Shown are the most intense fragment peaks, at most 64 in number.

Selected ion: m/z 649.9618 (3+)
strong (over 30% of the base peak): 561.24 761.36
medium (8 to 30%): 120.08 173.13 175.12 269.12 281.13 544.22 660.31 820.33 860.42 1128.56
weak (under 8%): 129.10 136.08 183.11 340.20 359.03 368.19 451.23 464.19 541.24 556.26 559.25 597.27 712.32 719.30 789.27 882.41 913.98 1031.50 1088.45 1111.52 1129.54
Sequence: GTM[+15.9949]GPVC[+57.0215]TPGNVTVPC[+57.0215]ER
Confidence in the match: probable, 90%
Other possibilities: GTMGP[+15.9949]VC[+57.0215]TPGNVTVPC[+57.0215]ER [outside chance, 5%]
Same sequence; the site is what is uncertain.
Modifications: oxidation on M3, carbamidomethylation on C7 and carbamidomethylation on C16; Error: -0.7 ppm; Bonds covered: 9 of 17; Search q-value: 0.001; Measured neutral mass: 1946.864 Da
Fragment annotation, taking the likeliest candidate:
175.12,y1
269.12,int PGN
281.13,y4(2+)
464.19,y3
541.24,b6-H2O
544.22,y4-NH3
556.26,y10-NH3(2+)
559.25,b6
561.24,y4
660.31,y5
761.36,y6
820.33,b8
860.42,y7
1031.50,y9
1088.45,b11
1111.52,y10-NH3
1128.56,y10

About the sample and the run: Organisms in this study: Legionella pneumophila subsp. pneumophila and Legionella pneumophila subsp. pneumophila str. Philadelphia 1. Conditions of this sample: strain: Philadelphia 1 (ATCC 33152); extract: StrepXT affinity purification, SDS-PAGE gel band. Proteins were cut into peptides with trypsin. Spectrometer: Orbitrap Exploris 240.